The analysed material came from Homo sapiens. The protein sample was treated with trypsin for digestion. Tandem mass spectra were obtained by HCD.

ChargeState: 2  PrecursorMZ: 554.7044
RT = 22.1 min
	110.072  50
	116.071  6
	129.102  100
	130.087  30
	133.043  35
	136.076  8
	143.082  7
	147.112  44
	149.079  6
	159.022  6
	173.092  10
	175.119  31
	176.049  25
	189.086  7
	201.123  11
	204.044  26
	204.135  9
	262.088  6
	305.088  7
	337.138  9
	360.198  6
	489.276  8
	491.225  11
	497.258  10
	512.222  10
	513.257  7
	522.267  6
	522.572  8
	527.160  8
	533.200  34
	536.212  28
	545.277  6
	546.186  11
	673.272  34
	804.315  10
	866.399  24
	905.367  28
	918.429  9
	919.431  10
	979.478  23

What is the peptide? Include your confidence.
(carb)-C(cam)TMHC(cam)NDK - confident

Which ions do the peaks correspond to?
y1-H2O+ (129.10); immonium H (110.07); y1+ (147.11); immonium C(cam) (133.04); y5+ (673.27); y1-NH3+ (130.09); y7+ (905.37); y4+ (536.21); b1+ (204.04); a1+ (176.05); precursor-NH3++ (546.19); y6+ (804.32); y5++ (337.14); b2+ (305.09)